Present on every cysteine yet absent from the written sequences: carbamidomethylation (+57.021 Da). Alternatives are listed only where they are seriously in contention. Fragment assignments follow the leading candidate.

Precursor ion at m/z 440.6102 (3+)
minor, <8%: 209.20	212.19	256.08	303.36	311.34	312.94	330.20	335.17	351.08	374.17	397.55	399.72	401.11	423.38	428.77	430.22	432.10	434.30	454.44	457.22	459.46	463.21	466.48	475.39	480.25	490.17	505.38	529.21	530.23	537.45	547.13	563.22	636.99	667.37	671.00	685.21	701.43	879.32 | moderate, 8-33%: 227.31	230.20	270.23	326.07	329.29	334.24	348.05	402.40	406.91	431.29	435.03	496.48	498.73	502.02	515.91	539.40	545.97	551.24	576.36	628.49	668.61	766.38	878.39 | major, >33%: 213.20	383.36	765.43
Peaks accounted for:
303.36 y2 +KR
402.40 y3 +V
539.40 y4 +H
765.43 y6 +PE
383.36 y6++
496.48 y8++ +LL
545.97 y9++ +V
230.20 b2 +TK
329.29 b3 +V
212.19 b2-H2O
213.20 b2-NH3
435.03 p-H2O+++
766.38 y6 iso1
Peptide: TKVLLPEHVKR (secure)
Formula: C60H106N18O15 | Calculated mass: 1318.8085 Da | Share of listed intensity explained: 49% | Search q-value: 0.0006 | Protein match: Dolichyl-diphosphooligosaccharide--protein glycosyltransferase subunit 1 (ribo-1, Q9GZH4) | Measured neutral mass: 1318.809 Da | Order not fixed by the main ion series: T1-K2, P6-E7, K10-R11

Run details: Sampled organism(s): Caenorhabditis elegans. Conditions of this sample: strain: N2; genotype: wild type; material: whole worms; time: young adult; extract: amyloid enrichment (water-recovered, NaCl-precipitated insoluble fraction). The protease used was trypsin. The spectra come from Orbitrap Fusion Lumos, and fragmentation was by HCD. Fragments were measured at unit resolution, so match them within 0.5 m/z.